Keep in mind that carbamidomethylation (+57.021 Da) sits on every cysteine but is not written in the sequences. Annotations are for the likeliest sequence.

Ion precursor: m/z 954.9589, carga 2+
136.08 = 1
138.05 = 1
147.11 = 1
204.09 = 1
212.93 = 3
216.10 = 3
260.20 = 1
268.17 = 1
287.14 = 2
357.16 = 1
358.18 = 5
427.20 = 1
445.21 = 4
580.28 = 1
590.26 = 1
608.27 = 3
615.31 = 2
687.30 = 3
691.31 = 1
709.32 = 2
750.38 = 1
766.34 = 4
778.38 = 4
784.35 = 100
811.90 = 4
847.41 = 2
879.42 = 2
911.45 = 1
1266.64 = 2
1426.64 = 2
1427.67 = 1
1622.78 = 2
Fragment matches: {"y_1 +K": 147.11, "y_2 +I": 260.20, "y_8": 911.45, "y_12": 1266.64, "y_13 +C": 1426.64, "y_15 +PV": 1622.78, "y_15^2+": 811.90, "y_16^2+ +A": 847.41, "b_2 +SQ": 216.10, "b_3 +A": 287.14, "Imm-Y": 136.08}
Rank 1: SQAPVCGGQLTNTYGDIK (prob. 0.90)
Modifications: only the fixed ones
Formula: C80H129N23O29S
Monoisotopic mass: 1907.9047 Da
Cleavages seen: 7 of 17
From protein: Cubilin (cubn, A0A8M9PME6)
Residues: 588-605
Species: Danio rerio
Specificity: one end was not made by the enzyme
Residues the ladder does not order: S1-Q2, P4-V5, G7-L10, T11-D16

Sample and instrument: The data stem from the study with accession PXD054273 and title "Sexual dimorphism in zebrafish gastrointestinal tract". The sample originates from Danio rerio. Label-free proteomics of the zebrafish gastrointestinal tract to identify proteins underlying sexual dimorphism in digestion, absorption and drug metabolism. The sample: material: gastrointestinal tract. The peptides come from proteins digested with trypsin. Acquisition details: instrument Q Exactive HF, fragmentation HCD.